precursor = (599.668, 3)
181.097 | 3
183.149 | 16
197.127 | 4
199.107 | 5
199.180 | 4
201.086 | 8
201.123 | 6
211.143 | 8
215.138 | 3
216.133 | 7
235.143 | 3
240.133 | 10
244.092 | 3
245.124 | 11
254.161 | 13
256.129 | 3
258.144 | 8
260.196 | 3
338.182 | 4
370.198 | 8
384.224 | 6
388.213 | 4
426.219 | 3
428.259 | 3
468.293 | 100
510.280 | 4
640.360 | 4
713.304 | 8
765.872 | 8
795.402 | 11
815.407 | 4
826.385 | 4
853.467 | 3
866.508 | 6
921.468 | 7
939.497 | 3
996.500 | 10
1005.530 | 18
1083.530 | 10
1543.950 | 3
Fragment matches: 215.138 [y2+]; 468.293 [y4+]; 795.402 [y7+]; 1005.530 [y9+]; 211.143 [b2+]; 197.127 [y2-H2O+]; 183.149 [a2+]; 181.097 [int PT-H2O]; 199.107 [int PT]; 216.133 [int SK]; 254.161 [int PR]; 256.129 [int PAS]; 384.224 [int PASK]
Top hit: LPPTPASKPLPDDPRPV
Assignment confidence: 0.90
Competing matches: none found
Modified residues: none | Bonds covered: 5 of 16 | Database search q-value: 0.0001 | Protein's organism: Homo sapiens | Neutral mass: 1795.982 Da

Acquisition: The biological source of the sample is Homo sapiens. Experimental condition: strain: SupT1; material: whole-cell lysate; dataset: whole-cell proteome. The proteins were cleaved with trypsin. Data were collected on Q Exactive. Note that fragments of known charge are reported as if singly charged.